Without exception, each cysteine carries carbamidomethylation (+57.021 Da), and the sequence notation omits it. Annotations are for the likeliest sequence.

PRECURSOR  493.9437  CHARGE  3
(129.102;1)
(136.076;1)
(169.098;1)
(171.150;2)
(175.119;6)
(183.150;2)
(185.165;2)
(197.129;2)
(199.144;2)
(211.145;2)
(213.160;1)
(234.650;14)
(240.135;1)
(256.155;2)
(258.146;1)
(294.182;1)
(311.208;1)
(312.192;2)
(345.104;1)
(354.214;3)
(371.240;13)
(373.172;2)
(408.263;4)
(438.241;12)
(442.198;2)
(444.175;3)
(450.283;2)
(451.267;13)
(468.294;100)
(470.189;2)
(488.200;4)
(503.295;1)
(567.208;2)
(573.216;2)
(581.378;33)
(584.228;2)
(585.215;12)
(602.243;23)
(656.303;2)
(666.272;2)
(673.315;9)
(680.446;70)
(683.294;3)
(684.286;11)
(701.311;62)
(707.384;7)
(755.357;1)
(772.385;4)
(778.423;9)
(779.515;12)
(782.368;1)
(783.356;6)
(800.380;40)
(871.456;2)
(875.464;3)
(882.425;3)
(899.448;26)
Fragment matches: 175.12 (y1 +R) | 371.24 (y3 +PV) | 468.29 (y4 +P) | 234.65 (y4^2) | 581.38 (y5 +L) | 680.45 (y6 +V) | 779.52 (y7 +V) | 258.15 (b2 +KE) | 373.17 (b3 +D) | 488.20 (b4 +D) | 602.24 (b5 +N) | 701.31 (b6 +V) | 800.38 (b7 +V) | 899.45 (b8 +V) | 354.21 (y3-NH3) | 450.28 (y4-H2O) | 451.27 (y4-NH3) | 240.14 (b2-H2O) | 470.19 (b4-H2O) | 584.23 (b5-H2O) | 585.22 (b5-NH3) | 683.29 (b6-H2O) | 684.29 (b6-NH3) | 782.37 (b7-H2O) | 783.36 (b7-NH3) | 882.43 (b8-NH3) | 673.32 (a6) | 772.39 (a7) | 871.46 (a8) | 171.15 (int VV-CO) | 183.15 (int LP-CO) | 185.17 (int VL-CO) | 197.13 (int PV) | 199.14 (int VV) | 211.15 (int LP) | 213.16 (int VL) | 294.18 (int PPV) | 345.10 (int DDN) | 444.18 (int DDNV)
Peptide candidates: {"KEDDNVVVLPPVR": "99%"}
Molecular formula: C65H110N18O21
Error: -0.0 ppm
Explained intensity: 90%
Source protein: Ribosome biogenesis protein BRX1 homolog (LOC113495473, A0A7E5VP27)
Protein's organism: Trichoplusia ni
Order not shown by the fragments: K1-E2, P11-V12

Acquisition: Organisms in this study: Spodoptera frugiperda and Trichoplusia ni. Conditions of this sample: strain: High Five; material: cells; extract: tryptic peptides, high pH reversed-phase prefractionated; method: MaxQuant Andromeda peak list, HCD FTMS. Digest: trypsin. Multiply charged fragments may be listed at their singly charged m/z, since the data were charge-deconvoluted.